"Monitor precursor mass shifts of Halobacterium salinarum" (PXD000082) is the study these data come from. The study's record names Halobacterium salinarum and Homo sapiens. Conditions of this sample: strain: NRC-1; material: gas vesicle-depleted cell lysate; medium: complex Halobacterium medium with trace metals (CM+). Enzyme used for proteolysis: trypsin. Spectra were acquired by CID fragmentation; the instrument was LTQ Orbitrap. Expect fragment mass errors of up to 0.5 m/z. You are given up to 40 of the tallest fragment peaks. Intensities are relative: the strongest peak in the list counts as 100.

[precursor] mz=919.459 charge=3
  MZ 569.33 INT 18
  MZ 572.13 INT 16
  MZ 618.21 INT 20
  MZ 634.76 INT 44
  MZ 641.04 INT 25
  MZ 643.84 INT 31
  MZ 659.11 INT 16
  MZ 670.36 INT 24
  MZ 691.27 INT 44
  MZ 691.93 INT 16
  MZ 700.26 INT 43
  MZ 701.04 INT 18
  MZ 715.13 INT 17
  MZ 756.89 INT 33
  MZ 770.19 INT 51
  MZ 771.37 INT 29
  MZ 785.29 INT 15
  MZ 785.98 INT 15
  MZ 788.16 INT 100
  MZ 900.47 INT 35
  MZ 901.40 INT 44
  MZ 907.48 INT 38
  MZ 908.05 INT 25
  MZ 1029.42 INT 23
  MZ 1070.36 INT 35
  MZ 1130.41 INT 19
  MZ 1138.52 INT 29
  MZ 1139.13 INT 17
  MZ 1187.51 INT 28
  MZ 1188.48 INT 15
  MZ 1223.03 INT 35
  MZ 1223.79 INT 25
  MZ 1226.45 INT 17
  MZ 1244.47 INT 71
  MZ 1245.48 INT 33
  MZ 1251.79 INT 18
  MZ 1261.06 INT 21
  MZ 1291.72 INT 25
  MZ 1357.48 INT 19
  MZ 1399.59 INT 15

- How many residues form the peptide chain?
  Number of residues: 25.

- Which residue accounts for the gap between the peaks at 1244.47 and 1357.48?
  The observed gap, 113.01, agrees with the residue mass of leucine or isoleucine (L/I), 113.08.

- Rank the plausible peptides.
  VHEDHPELIDTIIGGTEETTTGVHR
Probability correct: 0.99

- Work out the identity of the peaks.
  y12 = 1244.47 | b12-H2O 2+ = 691.27 | b12 2+ = 700.26 | y8 or y17 2+ = 900.47 | y20 2+ or b9 = 1070.36 | b23 2+ = 1223.03 | y12 13C = 1245.48 | b13 2+ = 756.89 | b11 2+ = 643.84 | y7 = 771.37 | y21 2+ = 1138.52 | y11 = 1187.51 | b24 2+ = 1291.72 | y6 = 670.36 | y9 = 1029.42 | y23 2+ = 1261.06 | b5 = 618.21 | y13 = 1357.48 | y10 = 1130.41 | y23-H2O 2+ = 1251.79 | y5 = 569.33 | b6 = 715.13 | b14 2+ = 785.29 | y11 13C = 1188.48 | b12 = 1399.59